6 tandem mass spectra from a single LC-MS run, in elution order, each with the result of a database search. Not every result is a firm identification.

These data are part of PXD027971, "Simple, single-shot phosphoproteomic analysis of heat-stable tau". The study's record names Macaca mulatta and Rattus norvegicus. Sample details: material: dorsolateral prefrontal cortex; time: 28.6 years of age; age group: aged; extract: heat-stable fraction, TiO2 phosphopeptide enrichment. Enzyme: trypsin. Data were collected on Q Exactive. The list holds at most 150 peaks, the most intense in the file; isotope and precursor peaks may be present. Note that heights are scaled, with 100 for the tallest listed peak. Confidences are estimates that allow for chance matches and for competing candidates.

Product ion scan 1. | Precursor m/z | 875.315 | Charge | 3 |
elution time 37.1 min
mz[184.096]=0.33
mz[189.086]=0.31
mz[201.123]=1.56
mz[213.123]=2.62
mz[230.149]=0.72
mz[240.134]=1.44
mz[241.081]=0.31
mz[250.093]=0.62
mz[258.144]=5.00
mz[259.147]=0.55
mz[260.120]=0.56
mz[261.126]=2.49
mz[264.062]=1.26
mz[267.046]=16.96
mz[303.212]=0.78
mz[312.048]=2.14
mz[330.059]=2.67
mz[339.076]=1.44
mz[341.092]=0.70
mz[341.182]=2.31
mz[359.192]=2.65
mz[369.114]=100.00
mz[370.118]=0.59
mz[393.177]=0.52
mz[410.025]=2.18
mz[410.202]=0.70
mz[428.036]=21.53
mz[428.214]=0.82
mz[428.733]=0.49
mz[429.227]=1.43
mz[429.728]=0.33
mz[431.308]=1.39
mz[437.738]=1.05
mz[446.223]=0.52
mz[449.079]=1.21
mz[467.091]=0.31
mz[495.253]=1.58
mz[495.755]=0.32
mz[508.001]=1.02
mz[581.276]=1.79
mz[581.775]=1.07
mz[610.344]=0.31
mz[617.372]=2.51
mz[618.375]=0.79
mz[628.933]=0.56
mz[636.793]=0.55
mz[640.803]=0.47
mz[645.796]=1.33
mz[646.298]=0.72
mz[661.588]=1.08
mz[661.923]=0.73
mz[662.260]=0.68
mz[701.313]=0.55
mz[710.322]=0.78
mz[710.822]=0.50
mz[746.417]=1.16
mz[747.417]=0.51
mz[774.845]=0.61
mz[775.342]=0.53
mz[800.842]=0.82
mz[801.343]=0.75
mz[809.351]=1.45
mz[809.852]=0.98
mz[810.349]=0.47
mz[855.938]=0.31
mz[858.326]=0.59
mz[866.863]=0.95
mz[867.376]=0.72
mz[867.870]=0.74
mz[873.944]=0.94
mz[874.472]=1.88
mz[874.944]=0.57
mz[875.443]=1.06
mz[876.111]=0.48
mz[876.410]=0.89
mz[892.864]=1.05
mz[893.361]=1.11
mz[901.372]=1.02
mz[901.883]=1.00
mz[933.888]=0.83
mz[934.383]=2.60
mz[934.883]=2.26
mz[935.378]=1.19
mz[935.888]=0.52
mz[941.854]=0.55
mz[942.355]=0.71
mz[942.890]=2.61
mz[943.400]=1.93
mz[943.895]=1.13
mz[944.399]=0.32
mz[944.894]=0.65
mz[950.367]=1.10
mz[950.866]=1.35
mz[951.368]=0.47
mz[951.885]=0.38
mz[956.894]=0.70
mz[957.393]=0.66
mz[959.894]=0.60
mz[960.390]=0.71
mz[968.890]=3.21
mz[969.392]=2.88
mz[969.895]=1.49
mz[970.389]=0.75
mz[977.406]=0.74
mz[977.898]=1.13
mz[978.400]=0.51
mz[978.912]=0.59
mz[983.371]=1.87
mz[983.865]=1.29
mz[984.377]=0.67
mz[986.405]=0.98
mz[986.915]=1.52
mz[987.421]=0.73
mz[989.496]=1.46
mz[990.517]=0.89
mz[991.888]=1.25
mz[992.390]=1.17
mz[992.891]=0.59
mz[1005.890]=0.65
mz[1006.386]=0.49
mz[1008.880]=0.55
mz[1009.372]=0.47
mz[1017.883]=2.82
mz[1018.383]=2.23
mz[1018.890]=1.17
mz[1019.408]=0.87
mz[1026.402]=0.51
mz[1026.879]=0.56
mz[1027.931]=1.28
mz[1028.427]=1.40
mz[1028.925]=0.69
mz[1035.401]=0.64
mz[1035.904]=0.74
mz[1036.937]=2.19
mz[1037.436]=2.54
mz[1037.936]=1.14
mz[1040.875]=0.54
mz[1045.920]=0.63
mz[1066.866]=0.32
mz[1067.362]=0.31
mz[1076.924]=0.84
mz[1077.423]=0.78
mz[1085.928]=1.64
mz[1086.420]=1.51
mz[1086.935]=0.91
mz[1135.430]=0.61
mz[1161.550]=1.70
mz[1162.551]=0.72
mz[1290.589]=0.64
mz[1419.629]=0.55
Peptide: TGVTS[+79.9663]TS[+79.9663]DS[+79.9663]EEEGDDQEGEKKR (confidence 0.40) / TGVTST[+79.9663]S[+79.9663]DS[+79.9663]EEEGDDQEGEKKR (confidence 0.40)
Peaks accounted for (top candidate): 230.15 [a_3]; 240.13 [b_3-H2O]; 258.14 [b_3]; 259.15 [b_3 iso1]; 303.21 [y_2]; 341.18 [b_4-H2O]; 359.19 [b_4]; 428.21 [b_5-H3PO4]; 428.73 [y_7-H2O++]; 429.23 [y_7-NH3++]; 429.73 [y_7-NH3++ iso1]; 431.31 [y_3]; 437.74 [y_7++]; 495.25 [y_8++]; 495.76 [y_8++ iso1]; 581.28 [y_10++]; 581.78 [y_10++ iso1]; 617.37 [y_5]; 618.38 [y_5 iso1]; 636.79 [y_11-H2O++]; 645.80 [y_11++]; 646.30 [y_11++ iso1]; 701.31 [y_12-H2O++]; 710.32 [y_12++]; 710.82 [y_12++ iso1]; 746.42 [y_6]; 747.42 [y_6 iso1]; 774.85 [y_13++]; 775.34 [y_13++ iso1]; 809.35 [y_14-H3PO4++]; 809.85 [y_14-H3PO4++ iso1]; 810.35 [y_14-H3PO4++ iso2]; 866.86 [y_15-H3PO4++]; 950.37 [y_16-H3PO4++]; 950.87 [y_16-H3PO4++ iso1]; 951.37 [y_16-H3PO4++ iso2]; 989.50 [y_8]; 1040.88 [y_17-H2O++]; 1161.55 [y_10]; 1162.55 [y_10 iso1]; 1290.59 [y_11]; 1419.63 [y_12]

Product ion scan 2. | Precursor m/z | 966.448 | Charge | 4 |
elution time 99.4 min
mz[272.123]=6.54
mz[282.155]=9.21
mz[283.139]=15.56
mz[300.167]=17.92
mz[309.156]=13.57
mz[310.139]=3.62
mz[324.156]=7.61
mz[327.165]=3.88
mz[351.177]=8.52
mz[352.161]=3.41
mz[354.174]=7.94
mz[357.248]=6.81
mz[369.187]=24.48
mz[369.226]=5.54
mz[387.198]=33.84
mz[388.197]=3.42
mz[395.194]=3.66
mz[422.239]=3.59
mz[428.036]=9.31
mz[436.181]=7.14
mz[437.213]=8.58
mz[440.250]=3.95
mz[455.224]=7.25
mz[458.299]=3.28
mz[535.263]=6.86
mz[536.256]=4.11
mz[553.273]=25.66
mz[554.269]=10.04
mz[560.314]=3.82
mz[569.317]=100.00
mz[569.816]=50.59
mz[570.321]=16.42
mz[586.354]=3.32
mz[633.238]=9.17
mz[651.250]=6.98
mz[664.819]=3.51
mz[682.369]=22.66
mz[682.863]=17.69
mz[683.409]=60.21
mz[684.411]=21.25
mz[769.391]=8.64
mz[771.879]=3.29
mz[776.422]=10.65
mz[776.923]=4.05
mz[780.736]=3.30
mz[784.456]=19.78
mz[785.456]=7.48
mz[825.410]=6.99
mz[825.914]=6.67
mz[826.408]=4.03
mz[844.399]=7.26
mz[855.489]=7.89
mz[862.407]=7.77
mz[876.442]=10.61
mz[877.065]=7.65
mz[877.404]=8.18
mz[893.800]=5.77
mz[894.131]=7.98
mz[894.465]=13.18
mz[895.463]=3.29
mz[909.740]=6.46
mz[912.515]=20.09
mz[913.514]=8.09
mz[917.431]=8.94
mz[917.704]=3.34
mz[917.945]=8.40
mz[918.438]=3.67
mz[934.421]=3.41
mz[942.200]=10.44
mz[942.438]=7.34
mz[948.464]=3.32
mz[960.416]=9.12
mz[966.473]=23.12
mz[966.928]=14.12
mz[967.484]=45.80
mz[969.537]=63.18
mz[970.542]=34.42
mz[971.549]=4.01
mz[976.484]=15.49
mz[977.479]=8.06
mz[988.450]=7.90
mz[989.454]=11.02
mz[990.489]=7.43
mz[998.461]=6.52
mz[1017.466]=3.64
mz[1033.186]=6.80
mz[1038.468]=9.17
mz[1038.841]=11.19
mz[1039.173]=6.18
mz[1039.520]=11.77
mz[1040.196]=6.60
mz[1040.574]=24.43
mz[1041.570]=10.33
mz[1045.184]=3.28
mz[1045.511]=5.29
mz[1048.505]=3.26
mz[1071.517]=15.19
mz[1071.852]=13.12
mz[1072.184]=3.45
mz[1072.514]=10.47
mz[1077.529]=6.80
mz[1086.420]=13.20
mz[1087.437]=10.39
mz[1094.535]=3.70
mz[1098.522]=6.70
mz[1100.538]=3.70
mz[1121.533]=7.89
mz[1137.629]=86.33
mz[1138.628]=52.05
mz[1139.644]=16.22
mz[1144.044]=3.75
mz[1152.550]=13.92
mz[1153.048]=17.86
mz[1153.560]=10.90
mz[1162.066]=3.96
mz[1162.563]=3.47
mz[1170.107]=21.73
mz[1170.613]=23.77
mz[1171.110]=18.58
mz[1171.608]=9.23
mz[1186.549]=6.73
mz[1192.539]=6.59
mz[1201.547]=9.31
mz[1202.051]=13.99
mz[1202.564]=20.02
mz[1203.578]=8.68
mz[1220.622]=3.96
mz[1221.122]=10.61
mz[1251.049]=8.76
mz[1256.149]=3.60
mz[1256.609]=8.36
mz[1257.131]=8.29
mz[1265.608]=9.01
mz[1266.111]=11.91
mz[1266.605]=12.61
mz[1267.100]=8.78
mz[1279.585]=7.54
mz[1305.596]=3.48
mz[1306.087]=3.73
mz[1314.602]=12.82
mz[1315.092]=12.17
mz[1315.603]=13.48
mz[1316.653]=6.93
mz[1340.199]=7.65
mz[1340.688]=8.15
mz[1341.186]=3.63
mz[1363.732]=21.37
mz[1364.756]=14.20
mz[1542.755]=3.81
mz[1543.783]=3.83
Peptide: GNKSPS[+79.9663]PPDGS[+79.9663]PAATPEIRVN[+0.9840]HEPEPAGGATPGATLPK (confidence 0.90)
Cleavages seen: 18 of 37
Peaks accounted for: 282.16 [b_3-H2O]; 283.14 [b_3-NH3]; 300.17 [b_3]; 310.14 [int(PPD)]; 324.16 [int(PEP)]; 327.17 [int(GATP)]; 352.16 [int(VN[+0.9840]H)]; 354.17 [int(PAGGA)]; 357.25 [y_3]; 369.19 [b_4-H2O]; 387.20 [b_4]; 395.19 [int(PEPA)]; 440.25 [int(PGATL)]; 455.22 [int(PAGGAT)]; 458.30 [y_4]; 553.27 [b_6-H3PO4]; 560.31 [y_13-H2O++]; 569.32 [y_13++]; 569.82 [y_13++ iso1]; 570.32 [y_13++ iso2]; 586.35 [y_6]; 633.24 [b_6-H2O]; 651.25 [b_6]; 682.37 [y_15++]; 683.41 [y_7]; 684.41 [y_7 iso1]; 784.46 [y_8]; 785.46 [y_8 iso1]; 855.49 [y_9]; 862.41 [b_9-H3PO4]; 893.80 [y_27+++]; 894.13 [y_27+++ iso1]; 894.47 [y_27+++ iso2]; 912.52 [y_10]; 913.51 [y_10 iso1]; 969.54 [y_11]; 970.54 [y_11 iso1]; 971.55 [y_11 iso2]; 1040.57 [y_12]; 1041.57 [y_12 iso1]; 1071.52 [y_32+++]; 1071.85 [y_32+++ iso1]; 1072.18 [y_32+++ iso2]; 1072.51 [y_32+++ iso3]; 1086.42 [b_11-H3PO4]; 1137.63 [y_13]; 1138.63 [y_13 iso1]; 1170.11 [y_23++]; 1170.61 [y_23++ iso1]; 1171.11 [y_23++ iso2]; 1171.61 [y_23++ iso3]; 1201.55 [b_23-H3PO4++]; 1202.05 [b_23-H3PO4++ iso1]; 1220.62 [y_24++]; 1221.12 [y_24++ iso1]; 1256.15 [y_25++]; 1314.60 [b_25-H3PO4++]; 1340.20 [y_27++]; 1363.73 [y_15]

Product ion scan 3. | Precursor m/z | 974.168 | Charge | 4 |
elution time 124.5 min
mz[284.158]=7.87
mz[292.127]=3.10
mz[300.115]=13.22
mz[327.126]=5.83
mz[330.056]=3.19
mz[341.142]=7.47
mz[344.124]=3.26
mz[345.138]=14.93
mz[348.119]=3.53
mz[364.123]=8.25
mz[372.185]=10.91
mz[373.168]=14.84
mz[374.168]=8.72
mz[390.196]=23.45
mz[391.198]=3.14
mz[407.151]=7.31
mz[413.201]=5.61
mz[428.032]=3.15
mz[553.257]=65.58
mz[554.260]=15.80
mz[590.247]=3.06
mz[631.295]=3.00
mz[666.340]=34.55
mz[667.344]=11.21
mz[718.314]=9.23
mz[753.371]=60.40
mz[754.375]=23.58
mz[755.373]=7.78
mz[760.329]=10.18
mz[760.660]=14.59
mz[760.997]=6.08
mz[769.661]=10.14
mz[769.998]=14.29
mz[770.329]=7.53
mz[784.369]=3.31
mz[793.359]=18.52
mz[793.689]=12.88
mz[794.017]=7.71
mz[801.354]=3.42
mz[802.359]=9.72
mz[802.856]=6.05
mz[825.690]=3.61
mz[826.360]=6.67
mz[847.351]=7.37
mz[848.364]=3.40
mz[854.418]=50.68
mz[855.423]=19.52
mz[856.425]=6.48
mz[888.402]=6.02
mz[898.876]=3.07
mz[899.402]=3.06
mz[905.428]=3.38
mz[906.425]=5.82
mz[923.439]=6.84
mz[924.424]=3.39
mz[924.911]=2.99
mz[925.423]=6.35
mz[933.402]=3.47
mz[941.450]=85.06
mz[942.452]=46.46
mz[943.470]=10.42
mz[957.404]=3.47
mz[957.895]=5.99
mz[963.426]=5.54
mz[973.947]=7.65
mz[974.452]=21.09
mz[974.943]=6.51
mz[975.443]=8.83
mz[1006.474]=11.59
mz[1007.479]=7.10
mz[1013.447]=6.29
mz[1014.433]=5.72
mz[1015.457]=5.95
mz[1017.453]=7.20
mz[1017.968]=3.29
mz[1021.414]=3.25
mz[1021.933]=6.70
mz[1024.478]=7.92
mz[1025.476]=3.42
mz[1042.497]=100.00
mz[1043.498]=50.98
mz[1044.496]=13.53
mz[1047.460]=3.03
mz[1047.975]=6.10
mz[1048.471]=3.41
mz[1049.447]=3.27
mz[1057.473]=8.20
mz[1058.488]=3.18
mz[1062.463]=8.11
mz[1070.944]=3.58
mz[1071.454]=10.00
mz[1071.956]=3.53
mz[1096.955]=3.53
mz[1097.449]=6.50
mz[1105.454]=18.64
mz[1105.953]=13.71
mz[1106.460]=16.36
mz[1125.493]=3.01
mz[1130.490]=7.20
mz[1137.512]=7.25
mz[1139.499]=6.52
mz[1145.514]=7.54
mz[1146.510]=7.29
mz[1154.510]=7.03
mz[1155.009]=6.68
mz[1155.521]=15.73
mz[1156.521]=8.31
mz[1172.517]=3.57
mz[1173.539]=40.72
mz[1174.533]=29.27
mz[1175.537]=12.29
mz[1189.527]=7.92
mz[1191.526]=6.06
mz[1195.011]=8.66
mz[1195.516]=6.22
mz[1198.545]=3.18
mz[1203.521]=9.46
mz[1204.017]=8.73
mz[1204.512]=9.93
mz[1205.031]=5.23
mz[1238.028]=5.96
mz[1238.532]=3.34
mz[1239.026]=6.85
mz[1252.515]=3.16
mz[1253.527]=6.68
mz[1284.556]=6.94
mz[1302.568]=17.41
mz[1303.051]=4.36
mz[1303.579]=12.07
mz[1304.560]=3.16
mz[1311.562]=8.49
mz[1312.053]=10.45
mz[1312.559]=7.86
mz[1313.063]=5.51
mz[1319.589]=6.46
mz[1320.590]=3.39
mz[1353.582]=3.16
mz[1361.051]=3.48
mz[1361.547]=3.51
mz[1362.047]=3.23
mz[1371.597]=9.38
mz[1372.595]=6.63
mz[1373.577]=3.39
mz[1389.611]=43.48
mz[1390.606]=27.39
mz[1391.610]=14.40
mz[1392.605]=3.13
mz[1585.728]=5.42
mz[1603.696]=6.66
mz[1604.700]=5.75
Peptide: GAESPFEEKSEKQSS[+79.9663]PDQVS[+79.9663]PVSEMTSTSLYQDK with an M+1 precursor (confidence 0.70) / GAESPFEEKSEKQS[+79.9663]SPDQVS[+79.9663]PVSEMTSTSLYQDK with an M+1 precursor (confidence 0.25)
Peaks accounted for (top candidate): 284.16 [int(PVS)]; 292.13 [int(YQ)]; 327.13 [b_4-H2O]; 341.14 [int(PDQ)]; 345.14 [b_4]; 348.12 [int(SEM)]; 364.12 [int(VS[+79.9663]P)]; 372.19 [y_3-H2O]; 373.17 [y_3-NH3]; 374.17 [int(PFE)]; 390.20 [y_3]; 391.20 [y_3 iso1]; 407.15 [int(YQD)]; 413.20 [int(PVSE)]; 553.26 [y_4]; 554.26 [y_4 iso1]; 666.34 [y_5]; 667.34 [y_5 iso1]; 753.37 [y_6]; 754.38 [y_6 iso1]; 755.37 [y_6 iso2]; 784.37 [y_14-H2O++]; 793.36 [y_14++]; 802.36 [b_15-H3PO4++]; 802.86 [b_15-H3PO4++ iso1]; 847.35 [b_8]; 854.42 [y_7]; 855.42 [y_7 iso1]; 856.43 [y_7 iso2]; 923.44 [y_8-H2O]; 924.42 [y_8-NH3]; 925.42 [y_8-NH3 iso1]; 941.45 [y_8]; 942.45 [y_8 iso1]; 1021.41 [b_18++]; 1024.48 [y_9-H2O]; 1025.48 [y_9-H2O iso1]; 1042.50 [y_9]; 1043.50 [y_9 iso1]; 1044.50 [y_9 iso2]; 1062.46 [b_10]; 1070.94 [b_19++]; 1071.45 [b_19++ iso1]; 1071.96 [b_19++ iso2]; 1105.45 [b_20-H3PO4++]; 1105.95 [b_20-H3PO4++ iso1]; 1106.46 [b_20-H3PO4++ iso2]; 1155.52 [y_10-H2O]; 1156.52 [y_10-H2O iso1]; 1173.54 [y_10]; 1174.53 [y_10 iso1]; 1175.54 [y_10 iso2]; 1203.52 [b_22-H3PO4++]; 1204.02 [b_22-H3PO4++ iso1]; 1204.51 [b_22-H3PO4++ iso2]; 1252.52 [b_22++]; 1284.56 [y_11-H2O]; 1302.57 [y_11]; 1303.58 [y_11 iso1]; 1311.56 [b_24-H3PO4++]; 1312.05 [b_24-H3PO4++ iso1]; 1312.56 [b_24-H3PO4++ iso2]; 1313.06 [b_24-H3PO4++ iso3]; 1319.59 [b_12]; 1320.59 [b_12 iso1]; 1371.60 [y_12-H2O]; 1372.60 [y_12-H2O iso1]; 1389.61 [y_12]; 1390.61 [y_12 iso1]; 1391.61 [y_12 iso2]; 1392.61 [y_12 iso3]; 1585.73 [y_14]; 1603.70 [b_15-H3PO4]; 1604.70 [b_15-H3PO4 iso1]

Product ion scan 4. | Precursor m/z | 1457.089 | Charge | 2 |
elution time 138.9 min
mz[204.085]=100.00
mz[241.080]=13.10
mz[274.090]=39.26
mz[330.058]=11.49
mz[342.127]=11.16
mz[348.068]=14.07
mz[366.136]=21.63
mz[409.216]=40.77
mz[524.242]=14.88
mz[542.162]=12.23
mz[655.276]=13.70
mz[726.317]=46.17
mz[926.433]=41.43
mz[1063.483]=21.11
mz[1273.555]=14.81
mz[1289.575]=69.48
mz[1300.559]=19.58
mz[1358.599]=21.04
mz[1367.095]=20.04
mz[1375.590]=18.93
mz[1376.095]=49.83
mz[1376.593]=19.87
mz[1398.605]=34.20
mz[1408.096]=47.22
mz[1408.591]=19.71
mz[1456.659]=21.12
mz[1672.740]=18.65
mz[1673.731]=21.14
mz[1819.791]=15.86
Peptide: SEQSSM[+15.9949]SIEFGQES[+79.9663]PEHSLAMDFSR with an M+1 precursor (confidence 0.90)
Cleavages seen: 7 of 24
Peaks accounted for: 409.22 [y_3]; 524.24 [y_4]; 655.28 [y_5]; 726.32 [y_6]; 926.43 [y_8]; 1063.48 [y_9]; 1289.58 [y_11]; 1358.60 [y_12-H3PO4]; 1672.74 [y_15-H3PO4]; 1673.73 [y_15-H3PO4 iso1]; 1819.79 [y_16-H3PO4]

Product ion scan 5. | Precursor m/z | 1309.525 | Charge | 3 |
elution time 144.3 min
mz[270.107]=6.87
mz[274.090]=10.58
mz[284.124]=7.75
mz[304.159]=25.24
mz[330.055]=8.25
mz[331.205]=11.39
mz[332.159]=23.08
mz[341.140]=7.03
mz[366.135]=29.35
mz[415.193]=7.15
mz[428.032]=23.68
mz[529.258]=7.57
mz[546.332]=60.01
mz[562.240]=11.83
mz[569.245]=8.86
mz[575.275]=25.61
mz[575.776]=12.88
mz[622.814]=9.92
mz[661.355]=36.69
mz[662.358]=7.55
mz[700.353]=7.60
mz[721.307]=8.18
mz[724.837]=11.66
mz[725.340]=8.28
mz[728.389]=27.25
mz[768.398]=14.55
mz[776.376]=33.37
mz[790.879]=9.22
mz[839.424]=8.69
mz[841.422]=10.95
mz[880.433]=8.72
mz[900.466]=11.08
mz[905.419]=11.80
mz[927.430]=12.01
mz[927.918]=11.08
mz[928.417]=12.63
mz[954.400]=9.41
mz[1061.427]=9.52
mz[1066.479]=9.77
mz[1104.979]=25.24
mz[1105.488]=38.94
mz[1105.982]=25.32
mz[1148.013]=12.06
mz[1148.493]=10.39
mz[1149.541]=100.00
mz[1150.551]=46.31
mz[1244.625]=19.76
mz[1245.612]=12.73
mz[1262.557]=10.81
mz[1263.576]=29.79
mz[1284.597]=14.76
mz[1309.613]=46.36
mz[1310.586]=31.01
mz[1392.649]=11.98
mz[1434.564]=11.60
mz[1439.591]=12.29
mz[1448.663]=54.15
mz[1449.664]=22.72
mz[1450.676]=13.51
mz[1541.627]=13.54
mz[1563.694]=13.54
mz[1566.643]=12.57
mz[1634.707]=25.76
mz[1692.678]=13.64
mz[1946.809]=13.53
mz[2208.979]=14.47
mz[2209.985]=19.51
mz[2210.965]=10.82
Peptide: GQPY[+79.9663]ATEWSDDESGNPFGGSEAN[+0.9840]GGANPFEDDSKGVR with an M+1 precursor (confidence 0.90)
Cleavages seen: 12 of 36
Peaks accounted for: 331.21 [y_3]; 546.33 [y_5]; 575.28 [y_10++]; 575.78 [y_10++ iso1]; 661.36 [y_6]; 662.36 [y_6 iso1]; 724.84 [y_14++]; 725.34 [y_14++ iso1]; 776.38 [y_7]; 905.42 [y_8]; 954.40 [y_19++]; 1104.98 [y_22++]; 1105.49 [y_22++ iso1]; 1105.98 [y_22++ iso2]; 1149.54 [y_10]; 1150.55 [y_10 iso1]; 1263.58 [y_11]; 1448.66 [y_14]; 1449.66 [y_14 iso1]; 1450.68 [y_14 iso2]; 1541.63 [y_30-NH3++]; 1563.69 [y_15]; 1634.71 [y_16]; 1946.81 [y_20-H2O]; 2208.98 [y_22]; 2209.99 [y_22 iso1]

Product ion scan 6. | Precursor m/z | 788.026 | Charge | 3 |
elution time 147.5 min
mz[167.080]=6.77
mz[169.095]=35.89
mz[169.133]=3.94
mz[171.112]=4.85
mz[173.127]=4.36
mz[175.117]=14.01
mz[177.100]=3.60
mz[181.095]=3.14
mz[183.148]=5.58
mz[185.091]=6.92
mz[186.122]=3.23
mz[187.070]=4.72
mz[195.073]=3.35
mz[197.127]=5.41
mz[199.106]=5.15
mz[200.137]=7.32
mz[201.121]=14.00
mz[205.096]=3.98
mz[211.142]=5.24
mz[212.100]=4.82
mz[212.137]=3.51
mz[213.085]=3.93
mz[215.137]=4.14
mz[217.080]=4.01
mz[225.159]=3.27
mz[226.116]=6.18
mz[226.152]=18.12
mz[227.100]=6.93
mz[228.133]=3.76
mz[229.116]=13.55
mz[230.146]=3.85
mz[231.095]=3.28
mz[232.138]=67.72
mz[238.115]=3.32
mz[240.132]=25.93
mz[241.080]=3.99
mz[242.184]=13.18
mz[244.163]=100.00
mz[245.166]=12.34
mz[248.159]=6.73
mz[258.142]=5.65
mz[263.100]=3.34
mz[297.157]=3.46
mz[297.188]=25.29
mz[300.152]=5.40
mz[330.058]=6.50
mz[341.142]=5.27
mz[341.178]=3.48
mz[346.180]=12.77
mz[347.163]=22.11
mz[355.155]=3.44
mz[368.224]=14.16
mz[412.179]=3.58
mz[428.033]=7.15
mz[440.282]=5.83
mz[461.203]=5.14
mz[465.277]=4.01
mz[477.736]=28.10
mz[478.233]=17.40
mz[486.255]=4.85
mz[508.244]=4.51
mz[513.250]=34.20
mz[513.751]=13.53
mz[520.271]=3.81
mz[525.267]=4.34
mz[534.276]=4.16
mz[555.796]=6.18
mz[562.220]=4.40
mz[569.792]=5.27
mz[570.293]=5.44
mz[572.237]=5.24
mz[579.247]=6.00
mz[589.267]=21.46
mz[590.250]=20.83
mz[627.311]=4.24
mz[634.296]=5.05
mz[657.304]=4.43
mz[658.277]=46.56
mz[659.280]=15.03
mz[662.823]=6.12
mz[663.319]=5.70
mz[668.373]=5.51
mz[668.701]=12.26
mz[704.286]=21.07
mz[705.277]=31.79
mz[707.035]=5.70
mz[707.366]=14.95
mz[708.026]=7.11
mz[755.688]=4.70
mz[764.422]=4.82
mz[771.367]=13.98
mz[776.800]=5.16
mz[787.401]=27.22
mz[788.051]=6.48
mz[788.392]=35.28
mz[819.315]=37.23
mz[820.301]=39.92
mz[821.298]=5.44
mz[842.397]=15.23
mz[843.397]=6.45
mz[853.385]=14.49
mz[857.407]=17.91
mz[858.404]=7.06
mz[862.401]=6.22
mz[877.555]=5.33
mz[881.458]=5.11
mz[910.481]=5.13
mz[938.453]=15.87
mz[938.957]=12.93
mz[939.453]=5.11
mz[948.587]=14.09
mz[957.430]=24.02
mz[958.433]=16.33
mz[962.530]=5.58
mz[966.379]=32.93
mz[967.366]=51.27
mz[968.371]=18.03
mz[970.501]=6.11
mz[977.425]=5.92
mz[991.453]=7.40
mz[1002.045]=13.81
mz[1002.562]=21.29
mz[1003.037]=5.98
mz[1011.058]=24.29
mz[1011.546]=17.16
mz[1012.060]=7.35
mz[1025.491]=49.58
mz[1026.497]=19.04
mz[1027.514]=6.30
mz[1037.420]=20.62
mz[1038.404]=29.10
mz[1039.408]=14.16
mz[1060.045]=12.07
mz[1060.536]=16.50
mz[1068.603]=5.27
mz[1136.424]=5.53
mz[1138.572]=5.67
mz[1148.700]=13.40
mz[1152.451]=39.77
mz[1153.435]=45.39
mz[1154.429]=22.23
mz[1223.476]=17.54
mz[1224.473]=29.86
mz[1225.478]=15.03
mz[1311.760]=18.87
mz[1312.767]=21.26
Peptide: APAKPPGSGFDLADAFDDQDN[+0.9840]GR (confidence 0.65) / APAKPPGSGFDLADAFDDQDNGR with an M+1 precursor (confidence 0.25) / APAKPPGSGFDLADAFDDQ[+0.9840]DNGR (confidence 0.10)
Peaks accounted for (top candidate): 169.10 [b_2]; 175.12 [y_1]; 212.14 [a_3]; 232.14 [y_2]; 240.13 [b_3]; 297.19 [int(PAK)]; 300.15 [int(DLA)]; 347.16 [y_3]; 368.22 [b_4]; 465.28 [b_5]; 513.25 [b_11++]; 513.75 [b_11++ iso1]; 569.79 [b_12++]; 570.29 [b_12++ iso1]; 572.24 [y_5-H2O]; 590.25 [y_5]; 662.82 [b_14++]; 663.32 [b_14++ iso1]; 705.28 [y_6]; 820.30 [y_7]; 821.30 [y_7 iso1]; 910.48 [b_10]; 967.37 [y_8]; 968.37 [y_8 iso1]; 1025.49 [b_11]; 1026.50 [b_11 iso1]; 1038.40 [y_9]; 1039.41 [y_9 iso1]; 1136.42 [y_10-NH3]; 1138.57 [b_12]; 1153.44 [y_10]; 1154.43 [y_10 iso1]; 1224.47 [y_11]; 1225.48 [y_11 iso1]